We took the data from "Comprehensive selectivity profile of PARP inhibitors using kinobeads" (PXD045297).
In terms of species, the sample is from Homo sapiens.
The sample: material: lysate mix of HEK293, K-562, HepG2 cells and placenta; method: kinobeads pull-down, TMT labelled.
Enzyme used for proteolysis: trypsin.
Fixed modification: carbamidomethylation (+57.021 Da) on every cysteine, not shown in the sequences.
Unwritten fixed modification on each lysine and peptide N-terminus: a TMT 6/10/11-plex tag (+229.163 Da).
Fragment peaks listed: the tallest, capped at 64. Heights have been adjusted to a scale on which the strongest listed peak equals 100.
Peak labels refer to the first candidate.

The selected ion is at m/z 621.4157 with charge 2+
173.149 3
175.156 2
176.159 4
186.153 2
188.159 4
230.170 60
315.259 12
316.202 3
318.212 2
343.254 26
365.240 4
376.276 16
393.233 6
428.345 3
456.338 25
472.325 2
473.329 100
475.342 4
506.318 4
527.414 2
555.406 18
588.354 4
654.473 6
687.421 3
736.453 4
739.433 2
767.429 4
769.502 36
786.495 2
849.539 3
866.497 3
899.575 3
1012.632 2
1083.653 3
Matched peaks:
ion	m/z
cleaved tag	230.170
a1+	315.259
b1+	343.254
y1+	376.276
a2+	428.345
b2+	456.338
y2+	473.329
a3+	527.414
b3+	555.406
y3+	588.354
b4+	654.473
y4+	687.421
b5+	769.502
y5+	786.495
y6+	899.575
Ranked matches:
1. LLVVDPK - 99%
Modifications: only the fixed ones; Molecular formula: C53[13C]8H106N10[15N]2O14; Theoretical neutral mass: 1240.8161 Da; Mass error: +0.6 ppm; Matched intensity: 84%; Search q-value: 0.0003